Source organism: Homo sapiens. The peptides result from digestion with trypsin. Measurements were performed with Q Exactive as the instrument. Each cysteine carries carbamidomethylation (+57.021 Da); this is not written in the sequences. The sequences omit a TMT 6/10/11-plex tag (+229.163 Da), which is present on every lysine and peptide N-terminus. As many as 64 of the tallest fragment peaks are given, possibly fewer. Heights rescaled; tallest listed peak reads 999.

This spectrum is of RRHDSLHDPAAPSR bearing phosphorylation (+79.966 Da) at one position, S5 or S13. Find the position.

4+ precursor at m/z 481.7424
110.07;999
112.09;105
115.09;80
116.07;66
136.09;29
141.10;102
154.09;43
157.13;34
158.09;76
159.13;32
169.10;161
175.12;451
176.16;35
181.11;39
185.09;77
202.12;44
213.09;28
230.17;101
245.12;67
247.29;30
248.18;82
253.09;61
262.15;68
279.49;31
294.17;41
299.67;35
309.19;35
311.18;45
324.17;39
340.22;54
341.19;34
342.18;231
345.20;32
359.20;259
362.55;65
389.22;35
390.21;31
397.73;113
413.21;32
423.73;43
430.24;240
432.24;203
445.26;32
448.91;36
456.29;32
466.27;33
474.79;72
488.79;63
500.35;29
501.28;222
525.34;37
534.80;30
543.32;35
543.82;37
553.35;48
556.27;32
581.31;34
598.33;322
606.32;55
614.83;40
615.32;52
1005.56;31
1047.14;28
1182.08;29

RRHDS(+79.97)LHDPAAPSR, modified at S5. A fit to y3 at 359.20, y4 at 430.24 and y6 at 598.33 is obtained with S5 and not with S13.

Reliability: 99%
Matched peaks: 110.07 imm. H; 175.12 y1; 598.33 y6; 359.20 y3; 430.24 y4; 342.18 y3-NH3; 501.28 y5; 432.24 b5-H3PO4^2; 169.10 int PA; 397.73 b4^2; 112.09 imm. R-NH3; 141.10 int PA-CO; 230.17 tag ion; 185.09 int PS; 158.09 y1-NH3; 262.15 y2; 245.12 y2-NH3; 488.79 b6-H3PO4^2; 253.09 int HD; 340.22 b3^2; 294.17 int RH; 614.83 b8-H3PO4^2; 525.34 b2-NH3; 299.67 y6^2; 389.22 b4-NH3^2; 581.31 y6-NH3; 341.19 y3-H2O; 413.21 y4-NH3; 213.09 int DP